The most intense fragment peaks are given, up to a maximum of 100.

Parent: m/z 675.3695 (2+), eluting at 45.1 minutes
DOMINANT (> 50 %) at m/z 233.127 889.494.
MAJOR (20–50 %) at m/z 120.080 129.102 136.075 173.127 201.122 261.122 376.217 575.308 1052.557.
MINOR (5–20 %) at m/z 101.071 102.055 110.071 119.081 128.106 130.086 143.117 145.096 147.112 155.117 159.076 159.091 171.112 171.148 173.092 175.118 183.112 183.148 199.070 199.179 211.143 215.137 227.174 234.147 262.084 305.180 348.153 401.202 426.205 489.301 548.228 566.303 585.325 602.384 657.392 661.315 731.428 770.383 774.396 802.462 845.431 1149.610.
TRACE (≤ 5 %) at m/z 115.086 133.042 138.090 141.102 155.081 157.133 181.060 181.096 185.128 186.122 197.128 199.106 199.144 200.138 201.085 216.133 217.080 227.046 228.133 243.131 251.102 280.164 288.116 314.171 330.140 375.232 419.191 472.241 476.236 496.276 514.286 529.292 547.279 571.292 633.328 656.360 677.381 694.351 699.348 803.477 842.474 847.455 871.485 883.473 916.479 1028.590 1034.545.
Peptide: VTPYSAELLAASK
Estimated confidence: confident
Other contenders: none
Modified residues: none | Calculated monoisotopic mass: 1348.7238 Da | Precursor error: +0.5 ppm | Explained intensity: 48% | Protein match: Protein heat shock protein (HSP70G, B7GCE9) | Location: 666-678 | Species: Phaeodactylum tricornutum | Observed mass: 1348.724 Da | Order taken from the database: V1-T2
Assigned peaks:
imm. E	102.055
y1-H2O	129.102
y1-NH3	130.086
imm. Y	136.075
y1	147.112
a2	173.127
b2-H2O	183.112
b2	201.122
y2-H2O	216.133
y2	234.147
b3-H2O	280.164
internal SAE	288.116
y3	305.180
internal AEL	314.171
internal PYS-H2O	330.140
internal PYS	348.153
y4	376.217
internal SAEL	401.202
internal PYSA	419.191
y5	489.301
y11-H2O^2	566.303
y11^2	575.308
y6	602.384
internal PYSAEL	661.315
y7	731.428
y8	802.462
y9-H2O	871.485
y9	889.494
y10-H2O	1034.545
y10	1052.557
y11	1149.610

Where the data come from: Species sampled: Phaeodactylum tricornutum. Sample details: material: cells. Protein digestion was performed with trypsin. The mass spectrometer was Q Exactive Plus.